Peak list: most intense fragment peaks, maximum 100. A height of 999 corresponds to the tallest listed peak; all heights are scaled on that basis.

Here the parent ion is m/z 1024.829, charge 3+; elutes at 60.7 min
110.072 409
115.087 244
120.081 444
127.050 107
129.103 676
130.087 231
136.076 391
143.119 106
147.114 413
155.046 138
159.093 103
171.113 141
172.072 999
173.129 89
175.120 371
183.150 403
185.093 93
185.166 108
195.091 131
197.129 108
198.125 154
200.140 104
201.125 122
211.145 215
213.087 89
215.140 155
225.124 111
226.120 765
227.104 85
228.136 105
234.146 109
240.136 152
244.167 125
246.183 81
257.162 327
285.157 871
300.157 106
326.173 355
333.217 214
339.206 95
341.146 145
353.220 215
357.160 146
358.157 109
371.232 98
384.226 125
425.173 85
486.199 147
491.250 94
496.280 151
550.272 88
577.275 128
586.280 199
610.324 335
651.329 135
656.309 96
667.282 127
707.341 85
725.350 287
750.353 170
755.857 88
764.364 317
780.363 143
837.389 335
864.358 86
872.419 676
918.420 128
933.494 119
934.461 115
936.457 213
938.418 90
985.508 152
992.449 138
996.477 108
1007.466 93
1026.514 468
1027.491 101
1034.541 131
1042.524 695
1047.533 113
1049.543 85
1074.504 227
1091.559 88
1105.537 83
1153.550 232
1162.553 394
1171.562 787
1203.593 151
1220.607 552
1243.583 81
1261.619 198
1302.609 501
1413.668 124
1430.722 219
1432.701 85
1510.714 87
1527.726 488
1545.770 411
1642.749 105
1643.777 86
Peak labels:
172.072 b2
285.157 b3
1171.562 y10
226.120 PQ internal
1042.524 y9
129.103 y1-H2O
872.419 y7
1220.607 b12
1302.609 y11
1527.726 y13
120.081 imm. F
147.114 y1
1545.770 b15
110.072 imm. H
183.150 PI-CO internal
136.076 imm. Y
326.173 PID internal
610.324 y5
257.162 a3
764.364 y13^2+
725.350 y6
1153.550 y10-H2O
130.087 y1-NH3
211.145 PI internal
333.217 y3
198.125 PQ-CO internal
985.508 y8
496.280 y4
357.160 PQM internal
341.146 DPQ internal
171.113 GI internal
155.046 b2-NH3
1034.541 b10
384.226 b4
933.494 b9
143.119 GI-CO internal
300.157 EGI internal
228.136 NI internal
1642.749 y14
200.140 NI-CO internal
656.309 PQMEGI internal
1007.466 b19-NH3^2+
185.093 DP-CO internal
213.087 DP internal
1091.559 b11
755.857 y13-NH3^2+
707.341 y6-H2O
227.104 EP internal
246.183 y2
Top hit: GNIVGINQHTGEPIDPQMEGIFDNYSVK (prob. 0.50) / GNIVGLNQHTGEPIDPQMEGIFDNYSVK (prob. 0.50)
Leucine and isoleucine cannot be told apart here.

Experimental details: The proteins underwent trypsin digestion. Peptides were fragmented with HCD.